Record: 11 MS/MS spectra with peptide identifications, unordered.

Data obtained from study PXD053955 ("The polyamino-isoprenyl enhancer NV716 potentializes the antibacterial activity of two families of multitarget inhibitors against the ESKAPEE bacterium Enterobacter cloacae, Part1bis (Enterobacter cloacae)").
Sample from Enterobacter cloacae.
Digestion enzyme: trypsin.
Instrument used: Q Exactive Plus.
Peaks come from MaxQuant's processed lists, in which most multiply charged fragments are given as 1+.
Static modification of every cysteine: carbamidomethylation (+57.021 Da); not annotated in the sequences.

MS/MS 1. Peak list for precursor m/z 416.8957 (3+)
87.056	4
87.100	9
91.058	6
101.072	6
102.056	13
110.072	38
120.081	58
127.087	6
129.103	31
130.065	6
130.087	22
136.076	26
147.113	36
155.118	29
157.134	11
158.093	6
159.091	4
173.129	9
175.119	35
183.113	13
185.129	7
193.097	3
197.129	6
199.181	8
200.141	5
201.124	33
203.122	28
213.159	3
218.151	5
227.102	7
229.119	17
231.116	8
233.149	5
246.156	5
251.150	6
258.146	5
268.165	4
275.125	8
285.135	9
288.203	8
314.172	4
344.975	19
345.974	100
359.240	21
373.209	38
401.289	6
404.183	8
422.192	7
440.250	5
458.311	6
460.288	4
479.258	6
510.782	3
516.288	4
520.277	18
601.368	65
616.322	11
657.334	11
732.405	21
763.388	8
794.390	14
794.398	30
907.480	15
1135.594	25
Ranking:
- LDLLHHFPEK | very strong, 99%
Chemical formula: C59H89N15O15
Intensity explained: 40%
Protein match: 6-phosphogluconate phosphatase (yieH, A0A7H8UB55)
Taxon: Enterobacter cloacae
Fragment ions:
- 102.06: immonium E
- 110.07: immonium H
- 120.08: immonium F
- 129.10: y1-H2O
- 130.09: y1-NH3
- 147.11: y1
- 201.12: a2
- 229.12: b2
- 258.15: y2-H2O
- 373.21: y3
- 422.19: HHF internal
- 510.78: y8(2+)
- 520.28: y4
- 657.33: y5
- 794.40: y6
- 907.48: y7
- 1135.59: y9

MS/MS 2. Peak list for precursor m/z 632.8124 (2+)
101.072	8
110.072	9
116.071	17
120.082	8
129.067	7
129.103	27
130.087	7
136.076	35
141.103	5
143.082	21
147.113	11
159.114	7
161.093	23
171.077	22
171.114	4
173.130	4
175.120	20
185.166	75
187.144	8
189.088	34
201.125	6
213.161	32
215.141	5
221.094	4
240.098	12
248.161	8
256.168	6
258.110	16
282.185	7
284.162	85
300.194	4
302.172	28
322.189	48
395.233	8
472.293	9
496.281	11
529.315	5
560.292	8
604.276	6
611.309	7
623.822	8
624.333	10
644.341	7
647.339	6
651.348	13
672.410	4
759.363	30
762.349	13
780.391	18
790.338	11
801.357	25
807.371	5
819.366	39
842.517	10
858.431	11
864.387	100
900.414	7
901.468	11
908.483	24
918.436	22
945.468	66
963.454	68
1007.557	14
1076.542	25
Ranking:
- TSLHFAMMQAK | strong, 90%
Chemical formula: C55H89N15O15S2
Intensity explained: 30%
Fragment ions:
- 101.07: immonium Q
- 110.07: immonium H
- 120.08: immonium F
- 129.10: y1-H2O
- 130.09: y1-NH3
- 147.11: y1
- 161.09: a2
- 171.08: b2-H2O
- 189.09: b2
- 201.13: y2-NH3
- 284.16: b3-H2O
- 302.17: b3
- 963.45: y8
- 1076.54: y9

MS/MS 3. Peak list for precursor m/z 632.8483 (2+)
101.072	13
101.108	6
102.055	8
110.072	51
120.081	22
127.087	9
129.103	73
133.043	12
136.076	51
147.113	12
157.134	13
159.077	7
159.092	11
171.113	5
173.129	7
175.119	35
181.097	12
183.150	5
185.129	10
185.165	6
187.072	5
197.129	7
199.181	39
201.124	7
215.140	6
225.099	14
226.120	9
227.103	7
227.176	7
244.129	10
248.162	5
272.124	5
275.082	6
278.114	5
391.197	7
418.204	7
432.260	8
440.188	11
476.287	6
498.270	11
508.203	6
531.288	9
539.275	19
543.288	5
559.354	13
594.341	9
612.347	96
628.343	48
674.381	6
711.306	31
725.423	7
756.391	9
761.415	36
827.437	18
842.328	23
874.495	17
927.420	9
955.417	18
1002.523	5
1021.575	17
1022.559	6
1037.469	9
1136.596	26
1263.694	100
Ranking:
- KDFISDSILAR | very strong, 99%
Chemical formula: C56H93N15O18
Intensity explained: 20%
Fragment ions:
- 101.11: a1
- 120.08: immonium F
- 175.12: y1
- 226.12: b2-H2O
- 227.10: b2-NH3
- 244.13: b2
- 391.20: b3
- 559.35: y5
- 674.38: y6
- 761.42: y7
- 874.50: y8
- 1002.52: b9-NH3
- 1021.58: y9
- 1136.60: y10

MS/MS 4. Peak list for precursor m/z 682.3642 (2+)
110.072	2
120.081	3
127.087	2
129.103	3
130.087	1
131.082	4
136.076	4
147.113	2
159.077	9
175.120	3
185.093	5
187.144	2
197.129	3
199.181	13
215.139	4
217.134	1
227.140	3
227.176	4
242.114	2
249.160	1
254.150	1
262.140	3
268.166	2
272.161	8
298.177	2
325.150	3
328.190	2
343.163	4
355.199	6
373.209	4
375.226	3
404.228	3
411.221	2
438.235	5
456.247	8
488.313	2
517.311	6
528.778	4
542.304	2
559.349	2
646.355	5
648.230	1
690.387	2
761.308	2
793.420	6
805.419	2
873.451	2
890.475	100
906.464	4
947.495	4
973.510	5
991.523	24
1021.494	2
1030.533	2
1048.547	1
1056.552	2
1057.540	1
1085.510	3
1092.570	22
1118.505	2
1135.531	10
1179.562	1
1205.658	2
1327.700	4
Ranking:
- SALTTPFEIQTR | very strong, 99%
Chemical formula: C60H98N16O20
Intensity explained: 65%
Fragment ions:
- 120.08: immonium F
- 131.08: a2
- 159.08: b2
- 175.12: y1
- 187.14: LT-CO internal
- 197.13: LT-H2O internal
- 215.14: LT internal
- 254.15: b3-H2O
- 272.16: b3
- 355.20: b4-H2O
- 373.21: b4
- 404.23: y3
- 456.25: b5-H2O
- 517.31: y4
- 646.36: y5
- 793.42: y6
- 873.45: y7-NH3
- 890.48: y7
- 973.51: y8-H2O
- 991.52: y8
- 1092.57: y9
- 1205.66: y10

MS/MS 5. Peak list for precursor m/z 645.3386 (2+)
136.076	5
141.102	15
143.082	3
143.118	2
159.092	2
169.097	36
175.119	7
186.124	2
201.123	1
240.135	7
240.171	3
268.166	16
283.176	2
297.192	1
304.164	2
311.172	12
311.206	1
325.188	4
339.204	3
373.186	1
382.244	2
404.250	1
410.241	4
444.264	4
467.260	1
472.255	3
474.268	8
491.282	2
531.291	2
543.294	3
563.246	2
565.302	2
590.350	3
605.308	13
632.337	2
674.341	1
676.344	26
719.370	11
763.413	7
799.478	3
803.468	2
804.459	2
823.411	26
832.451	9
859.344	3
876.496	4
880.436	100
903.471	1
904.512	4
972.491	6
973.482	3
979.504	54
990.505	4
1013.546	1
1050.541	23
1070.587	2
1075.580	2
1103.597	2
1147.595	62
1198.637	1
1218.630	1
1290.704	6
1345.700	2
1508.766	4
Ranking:
- AAPAVGFAMGLER | very strong, 99%
Chemical formula: C57H92N16O16S
Intensity explained: 80%
Protein match: Histidine--tRNA ligase (hisS, A0AB37VKT9)
Taxon: Enterobacter cloacae
Fragment ions:
- 141.10: AP-CO internal
- 143.08: b2
- 169.10: AP internal
- 175.12: y1
- 240.14: b3
- 268.17: PAV internal
- 283.18: a4
- 304.16: y2
- 311.17: b4
- 325.19: PAVG internal
- 339.20: APAV internal
- 382.24: a5
- 410.24: b5
- 467.26: b6
- 472.26: PAVGF internal
- 474.27: y4
- 543.29: PAVGFA internal
- 565.30: y11-H2O(2+)
- 605.31: y5
- 676.34: y6
- 823.41: y7
- 880.44: y8
- 979.50: y9
- 1050.54: y10
- 1147.60: y11
- 1218.63: y12

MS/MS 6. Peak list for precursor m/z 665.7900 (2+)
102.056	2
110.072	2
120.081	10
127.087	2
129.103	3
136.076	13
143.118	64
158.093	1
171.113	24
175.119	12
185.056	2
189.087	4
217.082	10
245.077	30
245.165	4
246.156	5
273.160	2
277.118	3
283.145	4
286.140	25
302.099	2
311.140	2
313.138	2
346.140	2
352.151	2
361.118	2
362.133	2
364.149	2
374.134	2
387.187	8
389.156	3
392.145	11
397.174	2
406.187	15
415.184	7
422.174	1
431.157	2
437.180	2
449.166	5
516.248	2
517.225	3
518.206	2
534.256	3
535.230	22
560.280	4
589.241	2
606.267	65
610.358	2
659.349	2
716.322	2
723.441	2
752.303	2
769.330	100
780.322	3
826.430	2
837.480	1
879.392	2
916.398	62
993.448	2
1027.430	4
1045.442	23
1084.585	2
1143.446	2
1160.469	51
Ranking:
- GIDEFYAECAR | very strong, 99%
Chemical formula: C57H83N15O20S
Intensity explained: 90%
Fragment ions:
- 102.06: immonium E
- 120.08: immonium F
- 136.08: immonium Y
- 143.12: a2
- 158.09: y1-NH3
- 171.11: b2
- 175.12: y1
- 217.08: DE-CO internal
- 245.08: DE internal
- 246.16: y2
- 277.12: EF internal
- 283.15: FY-CO internal
- 286.14: b3
- 311.14: FY internal
- 346.14: YAE-H2O internal
- 361.12: AEC internal
- 364.15: YAE internal
- 374.13: DEF-H2O internal
- 387.19: a4
- 389.16: y3-NH3
- 392.15: DEF internal
- 397.17: b4-H2O
- 406.19: y3
- 415.18: b4
- 517.23: y4-H2O
- 518.21: y4-NH3
- 535.23: y4
- 589.24: y5-NH3
- 606.27: y5
- 752.30: y6-NH3
- 769.33: y6
- 916.40: y7
- 1027.43: y8-H2O
- 1045.44: y8
- 1143.45: y9-NH3
- 1160.47: y9

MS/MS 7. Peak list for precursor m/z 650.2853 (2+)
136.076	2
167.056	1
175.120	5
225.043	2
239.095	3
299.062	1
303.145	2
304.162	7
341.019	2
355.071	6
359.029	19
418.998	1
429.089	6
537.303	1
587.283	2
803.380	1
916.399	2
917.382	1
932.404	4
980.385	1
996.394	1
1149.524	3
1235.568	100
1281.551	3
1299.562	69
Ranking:
- YRAEEM[+15.9949]AEER | strong, 90%
Chemical formula: C52H82N16O21S
Intensity explained: 37%
Protein match: ATP-dependent protease ATPase subunit HslU (hslU, A0A144L5S5)
Taxon: Enterobacter cloacae
Fragment ions:
- 136.08: immonium Y
- 175.12: y1
- 303.15: b2-NH3
- 304.16: y2
- 587.28: y5-CH4SO
- 916.40: y8-CH4SO
- 980.39: y8
- 996.39: b8
- 1299.56: precursor

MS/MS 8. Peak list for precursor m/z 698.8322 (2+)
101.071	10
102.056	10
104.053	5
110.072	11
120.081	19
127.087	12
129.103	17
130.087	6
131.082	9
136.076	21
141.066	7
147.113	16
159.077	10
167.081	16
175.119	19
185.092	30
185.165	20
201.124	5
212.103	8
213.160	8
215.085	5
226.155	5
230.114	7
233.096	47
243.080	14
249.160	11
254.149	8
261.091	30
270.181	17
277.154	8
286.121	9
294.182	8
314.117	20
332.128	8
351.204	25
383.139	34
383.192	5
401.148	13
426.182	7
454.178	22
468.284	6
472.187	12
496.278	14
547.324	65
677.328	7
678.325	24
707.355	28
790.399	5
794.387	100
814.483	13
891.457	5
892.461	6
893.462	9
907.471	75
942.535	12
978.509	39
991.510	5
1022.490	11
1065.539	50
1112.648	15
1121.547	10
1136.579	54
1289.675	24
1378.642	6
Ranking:
- EMASALSCPVGFK | very strong, 99%
Chemical formula: C60H97N15O19S2
Intensity explained: 62%
Fragment ions:
- 102.06: a1
- 104.05: immonium M
- 120.08: immonium F
- 129.10: y1-H2O
- 130.09: y1-NH3
- 131.08: AS-CO internal
- 141.07: AS-H2O internal
- 147.11: y1
- 159.08: AS internal
- 201.12: LS internal
- 212.10: ASA-H2O internal
- 230.11: ASA internal
- 233.10: a2
- 243.08: b2-H2O
- 254.15: PVG internal
- 261.09: b2
- 277.15: y2-NH3
- 294.18: y2
- 314.12: b3-H2O
- 332.13: b3
- 351.20: y3
- 401.15: b4-H2O
- 472.19: b5-H2O
- 547.32: y5
- 707.36: y6
- 794.39: y7
- 907.47: y8
- 978.51: y9
- 1065.54: y10
- 1136.58: y11

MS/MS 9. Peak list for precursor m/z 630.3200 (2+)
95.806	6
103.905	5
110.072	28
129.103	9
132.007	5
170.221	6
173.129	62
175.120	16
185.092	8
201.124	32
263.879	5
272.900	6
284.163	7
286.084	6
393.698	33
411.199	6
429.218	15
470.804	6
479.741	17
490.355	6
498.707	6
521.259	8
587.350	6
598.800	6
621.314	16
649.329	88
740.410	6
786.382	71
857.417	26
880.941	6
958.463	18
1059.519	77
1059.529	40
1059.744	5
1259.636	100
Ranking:
- TVTTAHGTTNTR | very strong, 99%
Chemical formula: C50H86N18O20
Intensity explained: 81%
Protein match: PAAR domain-containing protein (HWQ14_21725, A0A7H8UN48)
Taxon: Enterobacter cloacae
Fragment ions:
- 110.07: immonium H
- 173.13: a2
- 175.12: y1
- 201.12: b2
- 284.16: b3-H2O
- 393.70: y7(2+)
- 411.20: TTAH internal
- 429.22: y8(2+)
- 479.74: y9(2+)
- 521.26: y10-H2O(2+)
- 621.31: precursor-H2O(2+)
- 649.33: y6
- 786.38: y7
- 857.42: y8
- 958.46: y9
- 1059.52: y10
- 1259.64: precursor

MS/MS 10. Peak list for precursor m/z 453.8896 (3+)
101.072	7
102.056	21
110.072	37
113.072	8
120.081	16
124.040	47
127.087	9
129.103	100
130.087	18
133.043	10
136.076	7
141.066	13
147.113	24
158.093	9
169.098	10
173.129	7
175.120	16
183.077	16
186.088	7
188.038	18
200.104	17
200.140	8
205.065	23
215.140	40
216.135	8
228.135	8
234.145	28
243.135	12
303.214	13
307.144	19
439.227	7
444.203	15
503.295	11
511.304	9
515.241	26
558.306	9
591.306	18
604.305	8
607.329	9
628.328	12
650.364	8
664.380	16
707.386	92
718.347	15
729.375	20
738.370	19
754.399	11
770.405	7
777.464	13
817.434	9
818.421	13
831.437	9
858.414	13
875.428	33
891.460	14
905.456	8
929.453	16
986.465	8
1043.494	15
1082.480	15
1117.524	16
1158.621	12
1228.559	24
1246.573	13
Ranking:
- LENQHFDEISK | very strong, 99%
Chemical formula: C59H90N16O21
Intensity explained: 40%
Fragment ions:
- 101.07: immonium Q
- 102.06: immonium E
- 110.07: immonium H
- 120.08: immonium F
- 129.10: y1-H2O
- 130.09: y1-NH3
- 147.11: y1
- 215.14: a2
- 216.14: y2-H2O
- 234.15: y2
- 243.14: b2
- 591.31: y5
- 738.37: y6
- 875.43: y7
- 986.47: y8-NH3
- 1117.52: y9
- 1228.56: y10-H2O
- 1246.57: y10

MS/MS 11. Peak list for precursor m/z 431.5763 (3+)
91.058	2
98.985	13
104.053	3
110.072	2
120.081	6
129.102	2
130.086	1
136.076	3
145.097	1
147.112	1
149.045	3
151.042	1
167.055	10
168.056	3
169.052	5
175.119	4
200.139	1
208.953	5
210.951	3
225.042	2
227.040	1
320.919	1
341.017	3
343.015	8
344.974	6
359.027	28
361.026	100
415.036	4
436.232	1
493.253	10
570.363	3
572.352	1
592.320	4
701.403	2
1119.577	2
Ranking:
- KNLTLMVGFNR | strong, 90%
Chemical formula: C57H97N17O15S
Intensity explained: 14%
Fragment ions:
- 104.05: immonium M
- 120.08: immonium F
- 175.12: y1
- 436.23: y3
- 493.25: y4
- 570.36: b5
- 592.32: y5
- 701.40: b6